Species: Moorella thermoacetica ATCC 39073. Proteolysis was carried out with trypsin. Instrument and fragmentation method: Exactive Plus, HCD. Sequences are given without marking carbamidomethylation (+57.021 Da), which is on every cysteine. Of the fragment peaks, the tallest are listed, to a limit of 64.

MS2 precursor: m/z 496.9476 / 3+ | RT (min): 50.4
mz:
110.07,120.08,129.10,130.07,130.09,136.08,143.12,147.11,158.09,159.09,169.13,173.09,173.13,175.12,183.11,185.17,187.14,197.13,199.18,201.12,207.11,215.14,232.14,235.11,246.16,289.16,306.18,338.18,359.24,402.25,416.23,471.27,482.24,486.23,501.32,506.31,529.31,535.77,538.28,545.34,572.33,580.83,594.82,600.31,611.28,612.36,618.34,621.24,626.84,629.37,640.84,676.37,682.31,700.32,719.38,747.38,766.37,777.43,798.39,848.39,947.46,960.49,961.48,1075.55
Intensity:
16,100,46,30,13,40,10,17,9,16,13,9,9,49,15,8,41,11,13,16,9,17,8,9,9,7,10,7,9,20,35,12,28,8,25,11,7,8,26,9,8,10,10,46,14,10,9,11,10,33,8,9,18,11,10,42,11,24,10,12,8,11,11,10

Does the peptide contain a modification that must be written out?
None.

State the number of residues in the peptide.
Its length is 12 residues.

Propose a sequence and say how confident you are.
{"RTNVEFIQVLNR": "secure, 99%"}

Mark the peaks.
120.08 -> imm. F; 158.09 -> y1-NH3; 175.12 -> y1; 289.16 -> y2; 402.25 -> y3; 471.27 -> b4; 501.32 -> y4; 600.31 -> b5; 629.37 -> y5; 719.38 -> a6; 747.38 -> b6

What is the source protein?
Diaminopimelate epimerase (dapF, Q2RK34), residues 192 to 203 (not unique: other genes encoding it, 1).

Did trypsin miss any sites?
The count is 1, after R1.